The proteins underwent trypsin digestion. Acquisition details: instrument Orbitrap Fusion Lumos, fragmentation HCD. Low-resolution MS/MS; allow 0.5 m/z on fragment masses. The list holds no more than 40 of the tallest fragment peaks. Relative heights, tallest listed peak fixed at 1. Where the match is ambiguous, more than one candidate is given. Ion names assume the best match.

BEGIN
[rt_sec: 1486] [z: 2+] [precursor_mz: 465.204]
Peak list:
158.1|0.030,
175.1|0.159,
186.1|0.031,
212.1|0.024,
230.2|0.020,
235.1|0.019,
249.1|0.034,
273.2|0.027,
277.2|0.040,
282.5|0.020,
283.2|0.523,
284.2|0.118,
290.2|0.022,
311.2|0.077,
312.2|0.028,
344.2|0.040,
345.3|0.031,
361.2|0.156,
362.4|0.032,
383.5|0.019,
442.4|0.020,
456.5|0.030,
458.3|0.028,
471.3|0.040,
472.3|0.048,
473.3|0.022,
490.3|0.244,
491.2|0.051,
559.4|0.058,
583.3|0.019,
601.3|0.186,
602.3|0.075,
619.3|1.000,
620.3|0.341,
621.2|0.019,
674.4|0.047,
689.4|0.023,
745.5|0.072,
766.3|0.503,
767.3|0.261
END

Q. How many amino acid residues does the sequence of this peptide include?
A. It has 7 residues.

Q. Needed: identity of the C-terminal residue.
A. Arginine (R).

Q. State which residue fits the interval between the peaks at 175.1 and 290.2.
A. For a gap of 115.1, the match is aspartate (D), with residue mass 115.0.

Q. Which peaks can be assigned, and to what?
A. 175.1 -> y(1) +R | 290.2 -> y(2) +D | 361.2 -> y(3) +A | 490.3 -> y(4) +E | 619.3 -> y(5) +E | 766.3 -> y(6) +F | 311.2 -> b(2) +YF | 158.1 -> y(1)-NH3 | 273.2 -> y(2)-NH3 | 344.2 -> y(3)-NH3 | 472.3 -> y(4)-H2O | 601.3 -> y(5)-H2O | 283.2 -> a(2) | 491.2 -> y(4) isotope | 620.3 -> y(5) isotope | 767.3 -> y(6) isotope

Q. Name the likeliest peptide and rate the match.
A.
- YFEEADR (confidence 0.99)

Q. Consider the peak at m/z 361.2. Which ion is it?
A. Ion: y(3). m/z: 361.2. Corresponds to the last 3 residues (ADR), charge 1+.

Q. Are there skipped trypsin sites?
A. There are none.